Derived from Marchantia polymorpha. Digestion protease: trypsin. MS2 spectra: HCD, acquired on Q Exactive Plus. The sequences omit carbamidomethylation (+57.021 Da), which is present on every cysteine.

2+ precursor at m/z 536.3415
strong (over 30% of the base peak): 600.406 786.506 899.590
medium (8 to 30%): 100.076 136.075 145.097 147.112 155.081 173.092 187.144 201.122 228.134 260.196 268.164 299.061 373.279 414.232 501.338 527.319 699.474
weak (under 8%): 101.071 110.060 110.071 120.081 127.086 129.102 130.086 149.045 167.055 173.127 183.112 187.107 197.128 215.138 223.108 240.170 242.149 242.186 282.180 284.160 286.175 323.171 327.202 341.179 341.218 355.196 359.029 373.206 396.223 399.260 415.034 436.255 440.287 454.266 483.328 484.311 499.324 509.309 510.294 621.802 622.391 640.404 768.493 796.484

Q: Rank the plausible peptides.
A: ATISVVQILK (confidence 99%)

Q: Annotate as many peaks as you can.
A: imm. Q 101.071, y_1-H2O 129.102, y_1-NH3 130.086, a_2 145.097, y_1 147.112, b_2-H2O 155.081, b_2 173.092, int. IS-CO 173.127, int. IS-H2O 183.112, int. SV 187.107, int. TI-CO 187.144, int. TI-H2O 197.128, int. IS 201.122, int. TI 215.138, int. VQ 228.134, int. QI 242.149, y_2-H2O 242.186, y_2 260.196, b_3-H2O 268.164, b_3 286.175, int. VVQ 327.202, int. VQI 341.218, b_4-H2O 355.196, b_4 373.206, y_3 373.279, int. ISVV 399.260, int. SVVQ 414.232, int. VVQI 440.287, b_5-H2O 454.266, y_4-H2O 483.328, y_4-NH3 484.311, y_4 501.338, y_5 600.406, y_6 699.474, y_7-H2O 768.493, y_7 786.506, y_8 899.590

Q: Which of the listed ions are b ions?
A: b2, b3 and b4.

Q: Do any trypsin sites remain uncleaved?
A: Zero.

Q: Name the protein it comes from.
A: Cullin-associated NEDD8-dissociated protein 1 (Mp_1g02440, A0AAF6AKQ6), residues 209 to 218; number of other genes with the same peptide: 1.

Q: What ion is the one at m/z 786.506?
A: That's y_7 at m/z 786.506, in other words the last 7 residues (SVVQILK), charge 1+.